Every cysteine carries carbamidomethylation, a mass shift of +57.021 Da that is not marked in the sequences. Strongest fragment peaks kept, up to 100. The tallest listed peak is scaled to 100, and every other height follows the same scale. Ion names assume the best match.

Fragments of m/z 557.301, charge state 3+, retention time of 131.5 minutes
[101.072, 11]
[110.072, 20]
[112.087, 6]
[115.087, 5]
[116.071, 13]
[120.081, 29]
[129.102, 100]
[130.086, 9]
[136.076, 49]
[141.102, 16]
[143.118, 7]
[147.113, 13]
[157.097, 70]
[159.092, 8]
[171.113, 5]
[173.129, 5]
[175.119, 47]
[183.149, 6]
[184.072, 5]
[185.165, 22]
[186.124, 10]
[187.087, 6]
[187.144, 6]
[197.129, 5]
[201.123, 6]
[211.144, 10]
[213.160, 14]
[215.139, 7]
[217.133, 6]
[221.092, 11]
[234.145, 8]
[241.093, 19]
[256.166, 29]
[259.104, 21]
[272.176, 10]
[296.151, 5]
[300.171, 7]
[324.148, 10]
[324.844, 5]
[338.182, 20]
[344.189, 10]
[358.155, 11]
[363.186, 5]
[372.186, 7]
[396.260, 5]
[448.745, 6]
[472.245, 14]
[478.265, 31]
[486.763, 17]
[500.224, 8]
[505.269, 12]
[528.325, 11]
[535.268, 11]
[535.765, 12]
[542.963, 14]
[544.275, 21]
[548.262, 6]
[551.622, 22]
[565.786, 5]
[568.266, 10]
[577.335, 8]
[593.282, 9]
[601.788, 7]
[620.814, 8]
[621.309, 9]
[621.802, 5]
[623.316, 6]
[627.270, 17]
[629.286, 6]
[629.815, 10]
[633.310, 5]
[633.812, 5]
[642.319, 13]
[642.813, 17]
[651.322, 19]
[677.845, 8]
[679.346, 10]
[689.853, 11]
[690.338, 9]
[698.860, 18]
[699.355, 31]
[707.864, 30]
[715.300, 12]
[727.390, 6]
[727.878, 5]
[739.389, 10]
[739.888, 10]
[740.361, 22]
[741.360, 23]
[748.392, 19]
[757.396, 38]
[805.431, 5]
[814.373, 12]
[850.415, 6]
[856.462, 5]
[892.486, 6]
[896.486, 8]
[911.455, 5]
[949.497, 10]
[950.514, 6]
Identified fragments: immonium R-NH3 = 112.087; a1 = 129.102; b1 = 157.097; y1 = 175.119; int. VL-CO = 185.165; int. PV = 197.129; int. VL = 213.160; b2 = 256.166; y5²⁺ = 344.189; y11³⁺ = 472.245; y7²⁺ = 486.763; y12³⁺ = 505.269; y8-H2O²⁺ = 535.268; y8-NH3²⁺ = 535.765; y8²⁺ = 544.275; parent-NH3³⁺ = 551.622; y9²⁺ = 601.788; y10-H2O²⁺ = 642.319; y10-NH3²⁺ = 642.813; y10²⁺ = 651.322; y11-H2O²⁺ = 698.860; y11-NH3²⁺ = 699.355; y11²⁺ = 707.864; b12-H2O²⁺ = 739.389; b12-H2O²⁺ M+1 = 739.888; b12²⁺ = 748.392; y12²⁺ = 757.396
Proposed peptide: [Carbamyl]-IVLVDDRECPVRR
Chance of being right: 99%
PTMs: carbamylation on the N-terminus
Formula: C69H120N24O22S
Monoisotopic mass: 1668.8730 Da
Explained intensity: 46%
Cleavages seen: 8 of 12
From protein: Phosphoribosylformylglycinamidine synthase (PFAS, O15067)
Residues: 598-610
Species: Homo sapiens
Neutral mass: 1668.881 Da

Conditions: The biological source of the sample is Homo sapiens. Sample conditions: material: cell line; strain: KURAMOCHI. The proteins were cleaved with trypsin. Fragmentation method: HCD.